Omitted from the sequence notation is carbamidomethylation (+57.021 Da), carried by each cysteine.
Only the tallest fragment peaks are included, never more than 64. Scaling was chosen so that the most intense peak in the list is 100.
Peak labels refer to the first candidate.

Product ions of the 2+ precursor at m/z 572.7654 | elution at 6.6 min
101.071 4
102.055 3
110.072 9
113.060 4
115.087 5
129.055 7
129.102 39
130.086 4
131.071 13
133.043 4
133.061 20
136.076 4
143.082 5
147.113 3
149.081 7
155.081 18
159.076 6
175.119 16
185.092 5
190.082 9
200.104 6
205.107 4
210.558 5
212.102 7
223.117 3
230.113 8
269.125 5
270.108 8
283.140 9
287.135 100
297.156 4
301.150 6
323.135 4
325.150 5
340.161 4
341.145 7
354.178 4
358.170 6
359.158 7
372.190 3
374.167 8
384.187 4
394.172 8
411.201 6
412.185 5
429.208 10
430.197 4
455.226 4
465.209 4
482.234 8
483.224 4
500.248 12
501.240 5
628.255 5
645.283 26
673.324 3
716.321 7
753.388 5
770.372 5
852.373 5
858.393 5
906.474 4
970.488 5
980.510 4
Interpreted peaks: Q immonium 101.071; a_2 115.087; y_1 133.061; b_2 143.082; int PG 155.081; int AS 159.076; int PS 185.092; y_2 190.082; int AQ 200.104; b_3-H2O 212.102; b_3 230.113; y_3-H2O 269.125; y_3-NH3 270.108; b_4-H2O 283.140; y_3 287.135; int QAP 297.156; b_4 301.150; int ASAQ 358.170; int PSSS 359.158; y_4 374.167; int QAPS 384.187; b_5-H2O 411.201; b_5-NH3 412.185; b_5 429.208; b_6-H2O 482.234; b_6-NH3 483.224; b_6 500.248; y_7-NH3 628.255; y_7 645.283; y_8 716.321; b_10 858.393
First choice: AASAQAPSSSPGN
Assignment confidence: 0.99
Formula: C45H73N15O20
Calculated mass: 1143.5156 Da
Explained intensity: 62%
From protein: Ensconsin (Map7, O88735)
Precursor neutral mass: 1143.516 Da
Order not shown by the fragments: P7-S9

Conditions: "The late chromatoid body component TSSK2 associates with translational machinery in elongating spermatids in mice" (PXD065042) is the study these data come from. The biological source of the sample is Mus musculus. The protease used was trypsin. The measurements used Q Exactive HF as the mass spectrometer and HCD for fragmentation.